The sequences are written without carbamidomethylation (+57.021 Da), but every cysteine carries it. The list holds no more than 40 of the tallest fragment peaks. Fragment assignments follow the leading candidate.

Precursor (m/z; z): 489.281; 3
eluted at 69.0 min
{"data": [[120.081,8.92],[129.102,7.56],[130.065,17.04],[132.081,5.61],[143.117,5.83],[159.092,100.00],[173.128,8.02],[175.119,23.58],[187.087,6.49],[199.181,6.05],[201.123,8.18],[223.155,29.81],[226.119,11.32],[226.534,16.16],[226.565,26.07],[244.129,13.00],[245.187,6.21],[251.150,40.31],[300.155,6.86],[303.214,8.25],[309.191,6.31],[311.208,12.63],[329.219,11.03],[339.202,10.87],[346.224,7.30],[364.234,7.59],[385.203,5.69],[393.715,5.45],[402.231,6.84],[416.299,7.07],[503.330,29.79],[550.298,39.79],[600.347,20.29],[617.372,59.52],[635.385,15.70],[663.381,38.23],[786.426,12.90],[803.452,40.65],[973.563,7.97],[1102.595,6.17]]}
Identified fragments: 159.092 -> imm(W), 617.372 -> y5, 803.452 -> y6, 251.150 -> b2, 550.298 -> b5, 663.381 -> b6, 223.155 -> a2, 503.330 -> y4, 175.119 -> y1, 600.347 -> y5-17, 635.385 -> a6, 786.426 -> y6-17, 311.208 -> internal SLK-18, 329.219 -> internal SLK, 303.214 -> y2, 201.123 -> internal SL, 173.128 -> internal SL-28, 973.563 -> y8, 364.234 -> b3, 346.224 -> b3-18, 416.299 -> y3, 300.155 -> internal LEG, 402.231 -> y6^2, 309.191 -> y5^2, 1102.595 -> y9, 393.715 -> y6-17^2
Proposed sequence: HLLEGIWNSLKR
Estimated confidence: 99%
Mods: none
Chemical formula: C67H108N20O17
Calculated mass: 1464.8201 Da
Share of listed intensity explained: 79%
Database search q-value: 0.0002
From protein: Aldo/keto reductase (CBS1_02535, A0ABX5QQV1)
Residues: 97-108
Organism: Fervidobacterium changbaicum
Measured neutral mass: 1464.821 Da

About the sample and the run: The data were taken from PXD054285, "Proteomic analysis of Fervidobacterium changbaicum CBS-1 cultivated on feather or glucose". Biological source: Fervidobacterium changbaicum. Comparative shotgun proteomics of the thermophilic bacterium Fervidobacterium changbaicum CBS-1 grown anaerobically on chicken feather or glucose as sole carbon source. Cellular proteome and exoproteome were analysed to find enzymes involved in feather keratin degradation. The proteins were cleaved with trypsin. The data come from Orbitrap Exploris 480.